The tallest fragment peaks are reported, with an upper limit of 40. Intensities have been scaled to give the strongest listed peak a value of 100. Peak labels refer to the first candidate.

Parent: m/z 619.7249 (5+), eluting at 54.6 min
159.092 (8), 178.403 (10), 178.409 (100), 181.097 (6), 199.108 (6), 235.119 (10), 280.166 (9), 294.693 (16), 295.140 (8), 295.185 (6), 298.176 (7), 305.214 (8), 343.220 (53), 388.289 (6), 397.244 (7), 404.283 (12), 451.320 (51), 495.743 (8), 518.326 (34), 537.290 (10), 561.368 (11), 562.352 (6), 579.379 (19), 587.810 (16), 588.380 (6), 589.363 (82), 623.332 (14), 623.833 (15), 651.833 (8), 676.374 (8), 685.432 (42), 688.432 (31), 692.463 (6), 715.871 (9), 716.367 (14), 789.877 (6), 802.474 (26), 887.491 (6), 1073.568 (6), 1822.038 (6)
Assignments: 451.320 -> y1, 588.380 -> y2, 294.693 -> y2^2+, 685.432 -> y3, 343.220 -> y3^2+, 887.491 -> y5, 1073.568 -> y6, 537.290 -> y6^2+, 587.810 -> y7^2+, 623.332 -> y8^2+, 715.871 -> y10^2+, 404.283 -> b1, 518.326 -> b2, 589.363 -> b3, 688.432 -> b4, 802.474 -> b5, 561.368 -> a3, 181.097 -> internal-PT-H2O, 199.108 -> internal-PT, 235.119 -> internal-PH, 280.166 -> internal-PTV-H2O, 298.176 -> internal-PTV, 397.244 -> internal-PTVV, 159.092 -> immonium W, 305.214 -> tag ion, 623.833 -> y8^2+ isotope, 716.367 -> y10^2+ isotope
Rank 1: [TMTpro]-VNAVNPTVVM[Oxidation]TSMGQATWSDPHK[TMTpro]
Conf.: possible, 55%
Lower-ranked matches: [TMTpro]-VNAVNPTVVMTSM[Oxidation]GQATWSDPHK[TMTpro] - possible, 40%
Positional isomers that this scan does not fully resolve.
From protein: L-xylulose reductase (DCXR, Q7Z4W1) | Species: Homo sapiens | Measured neutral mass: 3093.588 Da

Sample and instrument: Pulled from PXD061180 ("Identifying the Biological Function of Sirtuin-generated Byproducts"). Species of origin: Homo sapiens. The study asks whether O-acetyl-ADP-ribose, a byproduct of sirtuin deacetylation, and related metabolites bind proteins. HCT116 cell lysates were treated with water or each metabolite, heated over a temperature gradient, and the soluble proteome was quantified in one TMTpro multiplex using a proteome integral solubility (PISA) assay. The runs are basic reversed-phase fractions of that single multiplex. Sample details: strain: HCT116; material: cell lysate; extract: soluble fraction after 48-58 °C heat gradient; multiplexed treatments: water control, O-acetyl-ADP-ribose, ADP-ribose, nicotinamide, NAD, AMP (1 mM each). Enzymatic digestion was performed using trypsin. Instrument and fragmentation method: Orbitrap Fusion Lumos, HCD.